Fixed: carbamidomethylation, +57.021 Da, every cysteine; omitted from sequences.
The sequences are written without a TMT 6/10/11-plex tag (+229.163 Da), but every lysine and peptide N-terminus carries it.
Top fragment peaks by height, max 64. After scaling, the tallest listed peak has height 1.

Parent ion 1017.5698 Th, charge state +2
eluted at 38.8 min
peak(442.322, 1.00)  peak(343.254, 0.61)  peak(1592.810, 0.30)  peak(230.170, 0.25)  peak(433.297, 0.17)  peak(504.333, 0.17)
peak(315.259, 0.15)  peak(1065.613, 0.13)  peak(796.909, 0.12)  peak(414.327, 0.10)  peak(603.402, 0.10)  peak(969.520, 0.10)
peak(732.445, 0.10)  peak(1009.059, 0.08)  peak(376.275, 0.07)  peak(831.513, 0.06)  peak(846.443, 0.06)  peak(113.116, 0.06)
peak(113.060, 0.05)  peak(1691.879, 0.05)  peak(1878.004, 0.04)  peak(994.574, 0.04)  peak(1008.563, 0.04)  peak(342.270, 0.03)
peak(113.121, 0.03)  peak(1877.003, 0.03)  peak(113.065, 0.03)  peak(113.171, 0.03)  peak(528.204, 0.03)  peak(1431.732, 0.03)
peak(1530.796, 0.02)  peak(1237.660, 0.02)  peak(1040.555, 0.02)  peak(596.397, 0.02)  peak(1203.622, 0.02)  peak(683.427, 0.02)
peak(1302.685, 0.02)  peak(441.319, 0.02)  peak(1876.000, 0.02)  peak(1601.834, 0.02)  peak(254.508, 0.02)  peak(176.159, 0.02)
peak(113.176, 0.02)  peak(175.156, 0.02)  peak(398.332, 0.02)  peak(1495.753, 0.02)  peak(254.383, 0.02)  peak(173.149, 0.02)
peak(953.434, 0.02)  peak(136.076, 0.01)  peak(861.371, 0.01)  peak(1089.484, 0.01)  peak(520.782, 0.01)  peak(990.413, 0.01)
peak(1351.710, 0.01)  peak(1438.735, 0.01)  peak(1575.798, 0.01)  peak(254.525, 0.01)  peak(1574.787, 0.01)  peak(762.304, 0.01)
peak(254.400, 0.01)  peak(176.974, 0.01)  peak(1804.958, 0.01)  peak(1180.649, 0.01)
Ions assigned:
m/z 376.275: y1+ +K
m/z 433.297: y2+ +G
m/z 504.333: y3+ +A
m/z 603.402: y4+ +V
m/z 732.445: y5+ +E
m/z 831.513: y6+ +V
m/z 994.574: y7+ +Y
m/z 1065.613: y8+ +A
m/z 1180.649: y9+ +D
m/z 1237.660: y10+ +G
m/z 1351.710: y11+ +N
m/z 1438.735: y12+ +S
m/z 1495.753: y13+ +G
m/z 1592.810: y14+ +P
m/z 796.909: y14++
m/z 1691.879: y15+ +V
m/z 846.443: y15++
m/z 343.254: b1+ +I
m/z 442.322: b2+ +V
m/z 596.397: b4+ +PG
m/z 683.427: b5+ +S
m/z 969.520: b8+ +NGD
m/z 1040.555: b9+ +A
m/z 1203.622: b10+ +Y
m/z 1302.685: b11+ +V
m/z 1431.732: b12+ +E
m/z 1530.796: b13+ +V
m/z 1601.834: b14+ +A
m/z 1574.787: y14-H2O+
m/z 315.259: a1+
m/z 414.327: a2+
m/z 1008.563: parent-H2O++
m/z 1009.059: parent-NH3++
m/z 528.204: internal PGSNGD
m/z 136.076: Y immonium
m/z 230.170: cleaved tag
m/z 1575.798: y14-H2O+ isotope
Match: IVPGSNGDAYVEVAGK [confident, 99%]
Mods: only the fixed ones; Formula: C85[13C]8H150N20[15N]2O28; Monoisotopic mass: 2033.1199 Da; Explained intensity: 87%; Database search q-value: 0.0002; Stretches of unproven order: none

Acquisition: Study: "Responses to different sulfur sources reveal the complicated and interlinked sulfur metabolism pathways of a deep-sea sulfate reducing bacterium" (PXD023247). The sample originates from Oceanidesulfovibrio marinus. Experimental condition: run type: fraction series; strain: CS1; material: cells. Proteins were digested with trypsin. Spectra from Q Exactive Plus, fragmentation method HCD.